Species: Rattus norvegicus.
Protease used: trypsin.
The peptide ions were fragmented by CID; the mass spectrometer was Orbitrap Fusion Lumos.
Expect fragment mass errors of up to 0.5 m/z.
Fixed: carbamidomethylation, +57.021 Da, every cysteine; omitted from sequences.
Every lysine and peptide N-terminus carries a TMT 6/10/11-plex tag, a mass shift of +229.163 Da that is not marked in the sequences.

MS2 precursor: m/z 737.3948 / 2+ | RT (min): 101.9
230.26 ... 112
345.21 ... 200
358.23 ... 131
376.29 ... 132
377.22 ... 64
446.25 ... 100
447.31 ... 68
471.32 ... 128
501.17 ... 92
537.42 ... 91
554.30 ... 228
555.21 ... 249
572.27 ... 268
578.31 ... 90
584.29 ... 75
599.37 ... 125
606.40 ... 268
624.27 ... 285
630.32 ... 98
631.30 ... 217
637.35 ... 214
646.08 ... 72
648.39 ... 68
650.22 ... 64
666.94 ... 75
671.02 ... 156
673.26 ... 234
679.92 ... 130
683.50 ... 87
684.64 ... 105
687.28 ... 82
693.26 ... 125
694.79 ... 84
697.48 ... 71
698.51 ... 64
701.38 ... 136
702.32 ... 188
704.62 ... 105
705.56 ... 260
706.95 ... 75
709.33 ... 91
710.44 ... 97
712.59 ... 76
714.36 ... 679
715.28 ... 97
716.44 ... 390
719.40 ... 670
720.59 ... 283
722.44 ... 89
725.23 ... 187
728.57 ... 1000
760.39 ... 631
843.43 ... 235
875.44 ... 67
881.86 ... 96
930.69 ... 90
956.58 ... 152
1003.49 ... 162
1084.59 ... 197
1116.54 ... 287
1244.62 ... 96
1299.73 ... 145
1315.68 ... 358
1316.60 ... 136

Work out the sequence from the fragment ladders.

The uncharged mass of the precursor at m/z 737.3948 (2+) is 1472.775 Da.

y series (read from the C-terminus; start 19.018, water plus a proton):
y ion 631.30: +612.28 = a stretch of undetermined residues
y ion 760.39: +129.09 = E
y ion 875.44: +115.05 = D
y ion 1003.49: +128.05 = Q
y ion 1116.54: +113.05 = L/I
Gap between the last y ion and the whole peptide (MH+): 357.24 = Q with the terminal +229.16

Start at 1.007 (a proton) and follow the b series from the N-terminus:
b1 358.23: +357.22 = Q with the terminal +229.16
b2 471.32: +113.09 = L/I
b3 599.37: +128.05 = Q
b4 714.36: +114.99 = D
b5 843.43: +129.07 = E
b6 956.58: +113.15 = L/I
b7 1084.59: +128.01 = Q
b9 1299.73: +215.14 = a gap that could be N + T, or Q + S
Going from the last b ion to the whole peptide (MH+ minus water): 156.04 = R

Reading, N- to C-terminus: QLQDELQ[215.14 Da]R (unresolved stretches are given as masses). Leu and Ile weigh the same, so both are written L.

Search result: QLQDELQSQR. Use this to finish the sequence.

SQ accounts for the 215.14 gap (calc. 215.091).
Total: 1472.779 Da calculated, 1472.775 Da from the precursor.

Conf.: firm
Peak labels: 358.23 -> b1 | 471.32 -> b2 | 599.37 -> b3 | 631.30 -> y5 | 697.48 -> b4-NH3 | 714.36 -> b4 | 715.28 -> b4 M+1 | 728.57 -> parent-H2O(2+) | 760.39 -> y6 | 843.43 -> b5 | 875.44 -> y7 | 956.58 -> b6 | 1003.49 -> y8 | 1084.59 -> b7 | 1116.54 -> y9 | 1299.73 -> b9